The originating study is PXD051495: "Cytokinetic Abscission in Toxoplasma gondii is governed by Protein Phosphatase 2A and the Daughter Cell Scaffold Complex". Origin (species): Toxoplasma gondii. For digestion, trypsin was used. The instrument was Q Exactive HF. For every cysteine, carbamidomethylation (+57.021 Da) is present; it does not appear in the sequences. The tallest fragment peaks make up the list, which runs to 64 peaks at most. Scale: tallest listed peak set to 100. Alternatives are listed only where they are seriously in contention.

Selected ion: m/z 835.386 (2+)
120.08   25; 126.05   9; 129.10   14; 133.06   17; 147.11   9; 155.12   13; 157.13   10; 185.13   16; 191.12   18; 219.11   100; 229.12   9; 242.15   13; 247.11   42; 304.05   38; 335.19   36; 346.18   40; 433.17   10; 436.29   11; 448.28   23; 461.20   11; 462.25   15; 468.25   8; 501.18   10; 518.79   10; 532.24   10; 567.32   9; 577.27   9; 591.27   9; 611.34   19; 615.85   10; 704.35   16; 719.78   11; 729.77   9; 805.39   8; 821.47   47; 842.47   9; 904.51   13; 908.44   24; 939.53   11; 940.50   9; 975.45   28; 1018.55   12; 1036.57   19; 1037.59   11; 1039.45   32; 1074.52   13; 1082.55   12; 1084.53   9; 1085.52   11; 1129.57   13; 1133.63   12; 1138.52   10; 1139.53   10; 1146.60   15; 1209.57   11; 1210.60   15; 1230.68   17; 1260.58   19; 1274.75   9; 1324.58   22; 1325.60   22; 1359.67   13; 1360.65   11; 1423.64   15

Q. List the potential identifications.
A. {"M(+15.99)VVDAVSM(+15.99)LDDSLDK": "99%"}

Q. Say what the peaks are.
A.
ion	m/z
y1-H2O	129.10
y1	147.11
a2	219.11
b2	247.11
b3	346.18
b4	461.20
y4	462.25
b5-CH4SO	468.25
b5	532.24
y5	577.27
y7	805.39
y9	1039.45
y10	1138.52
y10 iso1	1139.53
y11	1209.57
y12-CH4SO	1260.58
y12	1324.58
y12 iso1	1325.60
y13	1423.64

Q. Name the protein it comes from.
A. T-complex protein 1 subunit eta (TGME49_297500, S8FBF9), residues 180 to 194.

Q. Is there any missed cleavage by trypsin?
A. None present.